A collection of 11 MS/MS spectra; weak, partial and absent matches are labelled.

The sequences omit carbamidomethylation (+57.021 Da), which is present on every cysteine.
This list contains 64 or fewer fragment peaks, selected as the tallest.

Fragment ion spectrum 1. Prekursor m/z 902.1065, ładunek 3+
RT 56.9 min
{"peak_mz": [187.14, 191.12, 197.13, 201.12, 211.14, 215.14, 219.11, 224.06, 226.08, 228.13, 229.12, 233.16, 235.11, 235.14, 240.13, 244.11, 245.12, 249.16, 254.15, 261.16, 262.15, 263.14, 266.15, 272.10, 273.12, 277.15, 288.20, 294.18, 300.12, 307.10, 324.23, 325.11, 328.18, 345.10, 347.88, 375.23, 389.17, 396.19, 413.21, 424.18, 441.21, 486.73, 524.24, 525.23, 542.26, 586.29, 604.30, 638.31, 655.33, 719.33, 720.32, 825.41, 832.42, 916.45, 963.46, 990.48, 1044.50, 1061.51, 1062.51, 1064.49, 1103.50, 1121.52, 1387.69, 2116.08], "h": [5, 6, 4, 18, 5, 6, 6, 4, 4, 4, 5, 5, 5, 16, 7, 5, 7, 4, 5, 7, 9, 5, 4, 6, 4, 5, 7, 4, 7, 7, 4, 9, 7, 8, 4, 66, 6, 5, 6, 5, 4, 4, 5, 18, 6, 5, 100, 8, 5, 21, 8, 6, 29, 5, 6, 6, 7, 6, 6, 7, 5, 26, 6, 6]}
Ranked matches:
1. QGSSVTLSTEAFLYVGTMLDGGDLSR: probable
PTMs: none
Protein match: Uromodulin (UMOD, P07911)
Protein's organism: Homo sapiens
Peak assignments: internal TL-CO (187.14); internal AF-CO (191.12); internal TL-H2O (197.13); internal VT (201.12); internal TL (215.14); internal AF (219.11); internal LD (229.12); internal FL-CO (233.16); internal YV-CO (235.14); a(3) (245.12); internal LY-CO (249.16); internal FL (261.16); y(2) (262.15); internal YV (263.14); b(3) (273.12); internal LY (277.15); internal DGGD (345.10); y(3) (375.23); internal STEA (389.17); b(5)-H2O (441.21); y(10)-NH3 2+ (524.24); b(6)-H2O (542.26); y(6)-H2O (586.29); y(6) (604.30); b(7)-H2O (655.33); y(7) (719.33); y(8) (832.42); y(9) (963.46); b(10) (990.48); b(11)-NH3 (1044.50); b(11) (1061.51); b(11) isotope (1062.51); y(10) (1064.49); y(11)-H2O (1103.50); y(11) (1121.52)

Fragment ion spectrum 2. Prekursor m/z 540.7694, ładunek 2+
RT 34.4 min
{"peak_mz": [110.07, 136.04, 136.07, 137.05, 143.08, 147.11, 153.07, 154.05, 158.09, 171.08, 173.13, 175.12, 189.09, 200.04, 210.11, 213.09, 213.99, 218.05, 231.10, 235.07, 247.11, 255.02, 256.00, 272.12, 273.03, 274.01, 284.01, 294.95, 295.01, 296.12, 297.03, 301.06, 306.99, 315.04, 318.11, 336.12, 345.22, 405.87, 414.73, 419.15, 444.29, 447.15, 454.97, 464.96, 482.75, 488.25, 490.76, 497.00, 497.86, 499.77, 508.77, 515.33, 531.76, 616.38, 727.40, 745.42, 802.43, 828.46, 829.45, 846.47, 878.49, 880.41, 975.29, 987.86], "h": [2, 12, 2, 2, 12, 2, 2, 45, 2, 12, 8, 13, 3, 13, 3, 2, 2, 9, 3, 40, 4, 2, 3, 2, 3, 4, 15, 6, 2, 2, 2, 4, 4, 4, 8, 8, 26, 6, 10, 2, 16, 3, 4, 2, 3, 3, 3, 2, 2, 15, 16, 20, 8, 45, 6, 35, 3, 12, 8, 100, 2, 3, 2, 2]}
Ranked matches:
1. SM[Oxidation]TETAVGIR: secure
PTMs: oxidation on M2
Protein match: von Willebrand factor C and EGF domain-containing protein (VWCE, Q96DN2)
Protein's organism: Homo sapiens
Peak assignments: y(1)-NH3 (158.09); b(2)-CH4SO (171.08); y(1) (175.12); internal TE-H2O (213.09); internal TE (231.10); b(2) (235.07); b(3)-CH4SO (272.12); b(3)-H2O (318.11); b(3) (336.12); y(3) (345.22); y(8)-H2O 2+ (414.73); y(4) (444.29); b(4)-H2O (447.15); y(9)-H2O 2+ (488.25); precursor-CH4SO 2+ (508.77); y(5) (515.33); precursor-H2O 2+ (531.76); y(6) (616.38); y(7)-H2O (727.40); y(7) (745.42); y(8)-H2O (828.46); y(8) (846.47)

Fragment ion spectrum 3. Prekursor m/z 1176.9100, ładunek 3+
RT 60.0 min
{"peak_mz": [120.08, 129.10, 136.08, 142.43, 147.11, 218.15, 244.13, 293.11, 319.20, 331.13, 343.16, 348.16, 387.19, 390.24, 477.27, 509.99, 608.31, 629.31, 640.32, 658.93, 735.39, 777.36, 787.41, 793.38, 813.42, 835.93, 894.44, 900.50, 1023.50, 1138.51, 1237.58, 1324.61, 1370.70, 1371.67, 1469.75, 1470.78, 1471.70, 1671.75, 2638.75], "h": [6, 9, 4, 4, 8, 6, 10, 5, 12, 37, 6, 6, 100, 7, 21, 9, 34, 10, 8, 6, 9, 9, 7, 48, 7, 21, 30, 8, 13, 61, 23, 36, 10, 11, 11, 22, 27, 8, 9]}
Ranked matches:
1. [Acetyl]-M[Oxidation]AKKDPEGLFLQDNIVAEFSVDETGQMSATAK: probable
PTMs: acetylation on the N-terminus and oxidation on M1
Protein match: Retinol-binding protein 4 (RBP4, P02753)
Protein's organism: Homo sapiens
Peak assignments: imm F (120.08); y(1)-H2O (129.10); y(1) (147.11); y(2) (218.15); internal KD (244.13); y(3) (319.20); internal DNI (343.16); y(4) (390.24); y(5) (477.27); y(6) (608.31); y(8) (793.38); y(9) (894.44); y(10) (1023.50); y(11) (1138.51); y(12) (1237.58); y(13) (1324.61); y(16) (1671.75)

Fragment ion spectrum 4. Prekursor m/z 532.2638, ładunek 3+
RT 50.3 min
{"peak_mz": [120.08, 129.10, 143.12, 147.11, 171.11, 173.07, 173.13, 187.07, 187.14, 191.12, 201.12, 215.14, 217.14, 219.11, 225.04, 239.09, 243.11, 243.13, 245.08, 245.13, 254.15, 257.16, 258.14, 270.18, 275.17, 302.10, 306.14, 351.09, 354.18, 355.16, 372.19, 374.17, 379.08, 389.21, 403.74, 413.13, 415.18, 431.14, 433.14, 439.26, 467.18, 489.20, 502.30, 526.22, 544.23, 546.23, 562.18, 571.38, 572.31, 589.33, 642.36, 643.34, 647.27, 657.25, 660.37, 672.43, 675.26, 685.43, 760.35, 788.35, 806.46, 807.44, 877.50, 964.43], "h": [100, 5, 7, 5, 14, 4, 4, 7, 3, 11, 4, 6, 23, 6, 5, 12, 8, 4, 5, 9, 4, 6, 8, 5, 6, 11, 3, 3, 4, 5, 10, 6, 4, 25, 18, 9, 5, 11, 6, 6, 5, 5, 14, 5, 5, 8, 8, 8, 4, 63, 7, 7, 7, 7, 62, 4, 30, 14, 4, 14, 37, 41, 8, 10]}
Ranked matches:
1. MIEDGEIFASINQK: secure
PTMs: none
Protein match: COP9 signalosome complex subunit 3 (COPS3, Q9UNS2)
Protein's organism: Homo sapiens
Peak assignments: imm F (120.08); y(1)-H2O (129.10); y(1) (147.11); internal SI-CO (173.13); internal GE (187.07); internal FA-CO (191.12); internal SI (201.12); internal IE-CO (215.14); a(2) (217.14); internal FA (219.11); internal NQ (243.11); internal IE (243.13); internal ED (245.08); b(2) (245.13); y(2)-H2O (257.16); y(2)-NH3 (258.14); y(2) (275.17); internal EDG (302.10); internal FAS (306.14); y(3)-NH3 (372.19); b(3) (374.17); y(3) (389.21); internal IEDG (415.18); internal EDGE (431.14); b(4) (489.20); y(4) (502.30); b(5) (546.23); y(5)-NH3 (572.31); y(5) (589.33); y(6)-H2O (642.36); y(6)-NH3 (643.34); a(6) (647.27); y(6) (660.37); b(6) (675.26); a(7) (760.35); b(7) (788.35); y(7) (807.44)

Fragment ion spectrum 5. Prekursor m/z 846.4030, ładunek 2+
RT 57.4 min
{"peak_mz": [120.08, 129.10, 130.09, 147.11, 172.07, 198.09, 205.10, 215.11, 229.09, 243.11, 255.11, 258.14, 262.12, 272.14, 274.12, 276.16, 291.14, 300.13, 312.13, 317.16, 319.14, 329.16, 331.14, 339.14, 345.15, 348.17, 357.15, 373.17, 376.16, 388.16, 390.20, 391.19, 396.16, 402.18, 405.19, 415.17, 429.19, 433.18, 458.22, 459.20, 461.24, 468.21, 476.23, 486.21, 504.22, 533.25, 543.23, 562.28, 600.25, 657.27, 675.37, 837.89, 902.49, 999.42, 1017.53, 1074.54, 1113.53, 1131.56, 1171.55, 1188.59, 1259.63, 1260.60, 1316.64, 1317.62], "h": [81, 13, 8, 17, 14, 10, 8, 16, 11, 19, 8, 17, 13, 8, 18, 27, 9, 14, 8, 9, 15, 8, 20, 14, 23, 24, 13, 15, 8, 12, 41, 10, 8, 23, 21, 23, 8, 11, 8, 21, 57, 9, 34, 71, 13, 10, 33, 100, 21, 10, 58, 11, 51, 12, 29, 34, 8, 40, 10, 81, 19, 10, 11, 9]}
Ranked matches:
1. GGFGGGAGGGDGGILTANEK: secure
PTMs: none
Protein match: Keratin, type I cytoskeletal 9 (KRT9, P35527)
Protein's organism: Homo sapiens
Peak assignments: imm F (120.08); y(1)-H2O (129.10); y(1)-NH3 (130.09); y(1) (147.11); internal GGG (172.07); internal GF (205.10); internal GGGA (243.11); y(2)-H2O (258.14); b(3) (262.12); y(2) (276.16); a(4) (291.14); b(4) (319.14); a(5) (348.17); y(3)-NH3 (373.17); b(5) (376.16); y(3) (390.20); a(6) (405.19); b(6)-H2O (415.17); b(6) (433.18); y(4) (461.24); a(7) (476.23); b(7)-H2O (486.21); b(7) (504.22); b(8)-H2O (543.23); y(5) (562.28); b(9)-H2O (600.25); b(10)-H2O (657.27); y(6) (675.37); precursor-NH3 2+ (837.89); y(9) (902.49); y(10) (1017.53); y(11) (1074.54); y(12) (1131.56); y(13)-NH3 (1171.55); y(13) (1188.59); y(14) (1259.63); y(15) (1316.64)

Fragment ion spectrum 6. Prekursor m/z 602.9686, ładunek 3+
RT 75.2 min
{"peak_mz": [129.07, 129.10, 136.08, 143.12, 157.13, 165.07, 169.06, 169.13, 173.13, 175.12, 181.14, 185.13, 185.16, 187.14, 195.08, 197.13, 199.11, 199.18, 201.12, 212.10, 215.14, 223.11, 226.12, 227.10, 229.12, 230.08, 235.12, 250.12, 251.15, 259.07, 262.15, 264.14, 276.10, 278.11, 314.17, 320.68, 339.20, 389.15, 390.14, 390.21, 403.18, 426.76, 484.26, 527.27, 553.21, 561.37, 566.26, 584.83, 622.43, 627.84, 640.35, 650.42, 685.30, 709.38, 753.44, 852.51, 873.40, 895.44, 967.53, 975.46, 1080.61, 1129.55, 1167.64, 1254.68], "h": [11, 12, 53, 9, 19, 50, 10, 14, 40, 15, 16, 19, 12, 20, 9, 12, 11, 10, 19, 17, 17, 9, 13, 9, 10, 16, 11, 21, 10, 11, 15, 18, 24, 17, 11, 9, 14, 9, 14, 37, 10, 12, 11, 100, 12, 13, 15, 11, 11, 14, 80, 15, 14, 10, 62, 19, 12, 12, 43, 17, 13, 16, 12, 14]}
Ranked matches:
1. M[Oxidation]QNYSSIDVLLHQSR: secure
PTMs: oxidation on M1
Protein match: DNA-dependent protein kinase catalytic subunit (PRKDC, P78527)
Protein's organism: Homo sapiens
Peak assignments: imm Y (136.08); internal SI-CO (173.13); y(1) (175.12); internal SI (201.12); b(2)-CH4SO (212.10); internal ID (229.12); internal NY-CO (250.12); internal LH (251.15); b(2)-NH3 (259.07); y(2) (262.15); y(4) 2+ (264.14); b(2) (276.10); internal NY (278.11); y(5) 2+ (320.68); b(3) (390.14); y(3) (390.21); internal SSID (403.18); y(7) 2+ (426.76); y(8) 2+ (484.26); y(4) (527.27); b(4) (553.21); y(11) 2+ (627.84); y(5) (640.35); y(12) 2+ (709.38); y(6) (753.44); y(7) (852.51); y(8) (967.53); y(9) (1080.61); y(10) (1167.64); y(11) (1254.68)

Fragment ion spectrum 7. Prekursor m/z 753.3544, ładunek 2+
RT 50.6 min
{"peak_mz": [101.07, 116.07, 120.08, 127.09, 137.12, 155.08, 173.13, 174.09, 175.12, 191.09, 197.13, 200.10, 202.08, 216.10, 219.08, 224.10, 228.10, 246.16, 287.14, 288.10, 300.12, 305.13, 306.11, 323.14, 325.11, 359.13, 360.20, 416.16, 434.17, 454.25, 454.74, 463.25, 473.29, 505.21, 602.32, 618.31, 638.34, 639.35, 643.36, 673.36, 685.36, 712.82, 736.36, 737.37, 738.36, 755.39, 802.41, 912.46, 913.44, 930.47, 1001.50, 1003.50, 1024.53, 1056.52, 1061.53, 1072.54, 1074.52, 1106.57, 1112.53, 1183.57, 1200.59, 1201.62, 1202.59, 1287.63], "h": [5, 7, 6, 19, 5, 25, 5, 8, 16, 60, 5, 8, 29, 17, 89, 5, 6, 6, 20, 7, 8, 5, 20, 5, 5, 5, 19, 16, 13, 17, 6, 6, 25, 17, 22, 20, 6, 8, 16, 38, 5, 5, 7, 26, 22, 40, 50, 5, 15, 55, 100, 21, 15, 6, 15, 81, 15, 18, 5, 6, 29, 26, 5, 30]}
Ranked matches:
1. M[Oxidation]ASQAAQEAEINAR: secure
PTMs: oxidation on M1
Protein match: Laminin subunit gamma-1 (LAMC1, P11047)
Protein's organism: Homo sapiens
Peak assignments: imm Q (101.07); b(2)-CH4SO (155.08); y(1) (175.12); a(2) (191.09); internal QA (200.10); internal SQ (216.10); b(2) (219.08); y(2) (246.16); internal ASQ (287.14); b(3)-H2O (288.10); b(3) (306.11); y(3) (360.20); b(4)-H2O (416.16); b(4) (434.17); y(4) (473.29); b(5) (505.21); y(5) (602.32); y(6) (673.36); y(7) (802.41); y(8)-H2O (912.46); y(8)-NH3 (913.44); y(8) (930.47); y(9) (1001.50); y(10) (1072.54); y(11)-NH3 (1183.57); y(11) (1200.59); y(12) (1287.63)

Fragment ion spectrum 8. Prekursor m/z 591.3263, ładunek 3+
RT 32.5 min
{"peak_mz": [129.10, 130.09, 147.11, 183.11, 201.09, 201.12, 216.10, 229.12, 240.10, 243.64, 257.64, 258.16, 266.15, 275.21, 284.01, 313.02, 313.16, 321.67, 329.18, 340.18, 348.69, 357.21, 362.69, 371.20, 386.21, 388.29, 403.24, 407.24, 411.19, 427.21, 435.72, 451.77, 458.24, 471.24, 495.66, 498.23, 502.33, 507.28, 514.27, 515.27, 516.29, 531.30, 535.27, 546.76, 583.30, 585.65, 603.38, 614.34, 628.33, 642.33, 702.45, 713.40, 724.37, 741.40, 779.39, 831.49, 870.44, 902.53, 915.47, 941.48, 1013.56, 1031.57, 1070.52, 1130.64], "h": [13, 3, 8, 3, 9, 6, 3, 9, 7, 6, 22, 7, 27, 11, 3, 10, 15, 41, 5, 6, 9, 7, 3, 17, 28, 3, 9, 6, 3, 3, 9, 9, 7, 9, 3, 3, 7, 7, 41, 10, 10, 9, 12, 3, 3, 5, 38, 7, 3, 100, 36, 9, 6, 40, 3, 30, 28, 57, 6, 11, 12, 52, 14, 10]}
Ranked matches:
1. RTQQQVEAEVTNIKK: secure
PTMs: none
Protein match: COP9 signalosome complex subunit 7b (COPS7B, Q9H9Q2)
Protein's organism: Homo sapiens
Peak assignments: y(1)-H2O (129.10); y(1)-NH3 (130.09); y(1) (147.11); internal VT-H2O (183.11); internal EA (201.09); internal VT (201.12); internal TN (216.10); internal VE (229.12); b(4) 2+ (257.64); b(2) (258.16); y(2) (275.21); b(5)-NH3 2+ (313.16); b(5) 2+ (321.67); internal TNI (329.18); b(6)-NH3 2+ (362.69); b(6) 2+ (371.20); b(3) (386.21); y(3) (388.29); y(7)-H2O 2+ (407.24); b(7)-NH3 2+ (427.21); b(7) 2+ (435.72); y(8) 2+ (451.77); b(8) 2+ (471.24); y(4) (502.33); y(9)-H2O 2+ (507.28); b(4) (514.27); y(9) 2+ (516.29); precursor-NH3 3+ (585.65); y(5) (603.38); a(5) (614.34); b(5) (642.33); y(6) (702.45); a(6) (713.40); b(6)-NH3 (724.37); b(6) (741.40); y(7) (831.49); b(7) (870.44); y(8) (902.53); b(8) (941.48); y(9)-H2O (1013.56); y(9) (1031.57); b(9) (1070.52); y(10) (1130.64)

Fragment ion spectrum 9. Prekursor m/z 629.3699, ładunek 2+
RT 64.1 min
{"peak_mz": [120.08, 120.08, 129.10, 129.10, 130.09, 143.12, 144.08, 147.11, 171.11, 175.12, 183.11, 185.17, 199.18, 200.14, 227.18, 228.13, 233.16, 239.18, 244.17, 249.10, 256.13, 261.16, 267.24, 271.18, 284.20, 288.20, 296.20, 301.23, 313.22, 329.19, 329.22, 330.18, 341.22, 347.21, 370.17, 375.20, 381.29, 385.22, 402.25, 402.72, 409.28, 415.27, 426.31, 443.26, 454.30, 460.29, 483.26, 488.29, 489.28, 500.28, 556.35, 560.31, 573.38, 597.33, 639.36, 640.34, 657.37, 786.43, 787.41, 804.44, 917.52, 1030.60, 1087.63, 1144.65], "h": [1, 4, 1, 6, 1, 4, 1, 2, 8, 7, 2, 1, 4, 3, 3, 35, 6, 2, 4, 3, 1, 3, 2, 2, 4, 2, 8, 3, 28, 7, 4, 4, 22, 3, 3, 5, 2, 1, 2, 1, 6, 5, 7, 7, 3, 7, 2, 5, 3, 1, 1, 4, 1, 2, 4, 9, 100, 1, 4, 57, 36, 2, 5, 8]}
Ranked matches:
1. LGGLLFPASNLR: secure
PTMs: none
Protein match: Sex hormone-binding globulin (SHBG, P04278)
Protein's organism: Homo sapiens
Peak assignments: imm F (120.08); a(2) (143.12); b(2) (171.11); y(1) (175.12); internal LL-CO (199.18); a(3) (200.14); internal LL (227.18); b(3) (228.13); internal LF-CO (233.16); internal PAS (256.13); internal LF (261.16); y(2)-NH3 (271.18); internal GLL (284.20); y(2) (288.20); a(4) (313.22); y(6) 2+ (329.19); b(4) (341.22); internal PASN (370.17); y(3)-NH3 (385.22); y(3) (402.25); y(7) 2+ (402.72); a(5) (426.31); b(5) (454.30); internal PASNL (483.26); y(4) (489.28); y(5) (560.31); y(6)-H2O (639.36); y(6)-NH3 (640.34); y(6) (657.37); y(7)-H2O (786.43); y(7)-NH3 (787.41); y(7) (804.44); y(8) (917.52); y(9) (1030.60); y(10) (1087.63); y(11) (1144.65)

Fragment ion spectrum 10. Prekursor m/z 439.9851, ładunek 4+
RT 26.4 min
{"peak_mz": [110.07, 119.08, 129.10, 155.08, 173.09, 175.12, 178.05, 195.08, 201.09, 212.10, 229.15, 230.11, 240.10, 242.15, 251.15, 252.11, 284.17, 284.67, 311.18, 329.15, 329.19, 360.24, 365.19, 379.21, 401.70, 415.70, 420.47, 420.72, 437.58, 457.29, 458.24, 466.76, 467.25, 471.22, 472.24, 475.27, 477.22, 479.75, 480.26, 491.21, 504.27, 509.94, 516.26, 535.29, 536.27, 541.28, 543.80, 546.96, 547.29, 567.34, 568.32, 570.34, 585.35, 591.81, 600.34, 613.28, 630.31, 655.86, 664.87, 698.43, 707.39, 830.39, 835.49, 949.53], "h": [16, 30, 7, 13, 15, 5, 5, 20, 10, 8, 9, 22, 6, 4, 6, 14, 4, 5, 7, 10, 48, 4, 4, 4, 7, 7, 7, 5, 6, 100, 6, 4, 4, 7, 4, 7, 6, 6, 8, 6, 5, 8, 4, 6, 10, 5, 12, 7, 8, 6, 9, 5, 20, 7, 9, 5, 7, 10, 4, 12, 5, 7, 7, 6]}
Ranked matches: unassigned

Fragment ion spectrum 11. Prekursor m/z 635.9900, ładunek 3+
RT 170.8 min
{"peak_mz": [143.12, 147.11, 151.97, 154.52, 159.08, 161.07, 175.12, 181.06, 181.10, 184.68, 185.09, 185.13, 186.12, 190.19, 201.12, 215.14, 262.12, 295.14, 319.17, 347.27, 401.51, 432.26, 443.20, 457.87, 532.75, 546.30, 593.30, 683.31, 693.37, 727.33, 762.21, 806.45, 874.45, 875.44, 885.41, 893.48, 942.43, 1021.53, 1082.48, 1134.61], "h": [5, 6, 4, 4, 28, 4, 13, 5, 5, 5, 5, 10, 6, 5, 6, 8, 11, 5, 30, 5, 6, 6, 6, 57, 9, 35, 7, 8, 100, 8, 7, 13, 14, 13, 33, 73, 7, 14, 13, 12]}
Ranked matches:
1. SASTSSHNLQSIFNIGSR: probable
PTMs: none
Protein match: Matrin-3 (MATR3, P43243)
Protein's organism: Homo sapiens
Peak assignments: b(2) (159.08); y(1) (175.12); internal SI (201.12); internal FN (262.12); y(3) (319.17); y(4) (432.26); b(9) 2+ (443.20); y(5) (546.30); y(6) (693.37); y(7) (806.45); y(16) 2+ (874.45); b(9) (885.41); y(8) (893.48); y(9) (1021.53); b(11)-H2O (1082.48); y(10) (1134.61)

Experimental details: Sample species: Homo sapiens. Fragment ions were generated by HCD.